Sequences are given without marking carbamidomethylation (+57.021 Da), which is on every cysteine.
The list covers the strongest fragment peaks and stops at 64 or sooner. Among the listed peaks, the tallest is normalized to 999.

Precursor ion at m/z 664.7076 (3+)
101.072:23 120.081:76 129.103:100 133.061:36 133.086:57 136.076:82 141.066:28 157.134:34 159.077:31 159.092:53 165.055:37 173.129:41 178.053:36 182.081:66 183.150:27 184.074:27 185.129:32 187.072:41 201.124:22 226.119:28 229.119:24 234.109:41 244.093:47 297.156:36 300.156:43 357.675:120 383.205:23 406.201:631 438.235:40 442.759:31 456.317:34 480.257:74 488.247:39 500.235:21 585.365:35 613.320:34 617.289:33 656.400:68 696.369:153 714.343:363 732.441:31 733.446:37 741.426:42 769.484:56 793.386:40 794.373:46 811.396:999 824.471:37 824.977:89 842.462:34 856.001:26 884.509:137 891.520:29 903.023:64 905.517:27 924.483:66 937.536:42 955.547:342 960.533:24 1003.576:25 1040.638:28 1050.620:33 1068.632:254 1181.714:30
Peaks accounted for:
y4	488.247
y5	617.289
y6	714.343
y6++	357.675
y7	811.396
y7++	406.201
y8	924.483
b4	456.317
b5	585.365
b6	656.400
b7	769.484
b8	884.509
b8++	442.759
b9	955.547
b10	1068.632
b11	1181.714
y7-H2O	793.386
y7-NH3	794.373
b9-H2O	937.536
b10-H2O	1050.620
a10	1040.638
internal AL-CO	157.134
internal DA-CO	159.077
internal AL	185.129
internal DA	187.072
internal LD-CO	201.124
internal LD	229.119
internal ALD	300.156
internal PER	383.205
internal PPER	480.257
First choice: KTLIEALDAIIPPERPTD
Reliability: high, 99%
PTMs: none
Molecular formula: C89H150N22O29
Monoisotopic mass: 1991.0939 Da
Intensity explained: 71%
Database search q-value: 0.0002
Measured neutral mass: 1991.101 Da

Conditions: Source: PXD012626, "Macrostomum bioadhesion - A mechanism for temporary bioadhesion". The sample was prepared from Macrostomum lignano. Conditions of this sample: strain: DV1; material: tail tissue; extract: deglycosylated. The protease used was Lys-N. MS2 spectra: HCD, acquired on Q Exactive.